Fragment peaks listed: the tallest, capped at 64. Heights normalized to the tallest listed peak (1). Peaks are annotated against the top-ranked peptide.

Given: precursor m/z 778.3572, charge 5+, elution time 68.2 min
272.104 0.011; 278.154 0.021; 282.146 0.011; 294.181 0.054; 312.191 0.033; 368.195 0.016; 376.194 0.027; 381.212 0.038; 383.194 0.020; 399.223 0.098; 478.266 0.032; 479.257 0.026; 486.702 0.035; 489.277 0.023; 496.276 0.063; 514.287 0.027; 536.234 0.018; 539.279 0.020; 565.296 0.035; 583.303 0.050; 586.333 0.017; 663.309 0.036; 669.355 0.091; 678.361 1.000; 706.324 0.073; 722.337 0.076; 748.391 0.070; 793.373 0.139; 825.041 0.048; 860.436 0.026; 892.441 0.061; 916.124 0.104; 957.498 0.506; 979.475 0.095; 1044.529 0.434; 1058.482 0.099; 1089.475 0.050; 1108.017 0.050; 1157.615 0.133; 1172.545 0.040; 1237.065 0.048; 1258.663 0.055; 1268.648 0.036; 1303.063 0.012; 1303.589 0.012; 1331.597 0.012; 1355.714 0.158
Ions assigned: 278.154: y2, 722.337: y6, 793.373: y7, 892.441: y8, 979.475: y9, 1058.482: b17²⁺, 1108.017: b18²⁺, 1172.545: b19²⁺, 1237.065: b20²⁺, 825.041: b20³⁺
Sequences that fit:
1. RVAEKELTDRNWDEEDEVEEMGTFSVASEEVMK 0.90
PTMs: none; Bonds covered: 9 of 32; Protein match: Nuclear pore complex protein Nup50 (Nup50, Q9JIH2); Protein's organism: Mus musculus; Neutral mass: 3886.750 Da

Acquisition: The specimen is from Mus musculus. Experimental condition: material: nuclear extract; extract: GFP-trap immunoprecipitate. Cleaved with trypsin. Run on Q Exactive HF-X, fragmented with HCD.